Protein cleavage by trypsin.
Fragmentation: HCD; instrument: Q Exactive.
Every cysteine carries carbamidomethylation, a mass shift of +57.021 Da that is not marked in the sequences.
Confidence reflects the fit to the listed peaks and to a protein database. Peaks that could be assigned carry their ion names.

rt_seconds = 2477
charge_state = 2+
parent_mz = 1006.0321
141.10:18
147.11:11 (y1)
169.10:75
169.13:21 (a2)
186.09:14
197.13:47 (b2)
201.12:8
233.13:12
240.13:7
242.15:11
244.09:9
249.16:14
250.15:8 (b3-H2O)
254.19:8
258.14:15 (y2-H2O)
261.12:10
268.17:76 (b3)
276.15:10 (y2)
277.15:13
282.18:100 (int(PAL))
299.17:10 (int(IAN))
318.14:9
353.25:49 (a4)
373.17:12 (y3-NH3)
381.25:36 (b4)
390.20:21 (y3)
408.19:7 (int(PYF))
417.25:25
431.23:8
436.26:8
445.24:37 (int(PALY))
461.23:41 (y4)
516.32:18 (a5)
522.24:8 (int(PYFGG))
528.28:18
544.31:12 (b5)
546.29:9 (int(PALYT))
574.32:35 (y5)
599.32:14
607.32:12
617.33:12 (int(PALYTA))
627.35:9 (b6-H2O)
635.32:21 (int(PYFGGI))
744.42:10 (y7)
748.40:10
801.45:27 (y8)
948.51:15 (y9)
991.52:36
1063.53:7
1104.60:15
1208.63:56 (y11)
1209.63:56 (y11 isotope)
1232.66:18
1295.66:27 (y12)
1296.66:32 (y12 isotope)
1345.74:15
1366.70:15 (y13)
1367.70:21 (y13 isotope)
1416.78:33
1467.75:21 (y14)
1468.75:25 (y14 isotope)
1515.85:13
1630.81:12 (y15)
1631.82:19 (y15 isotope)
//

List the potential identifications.
VPALYTASPYFGGIIANEK 0.99

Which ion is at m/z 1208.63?
The ion observed at m/z 1208.63 is y11. It represents the last 11 residues (PYFGGIIANEK), charge 1+.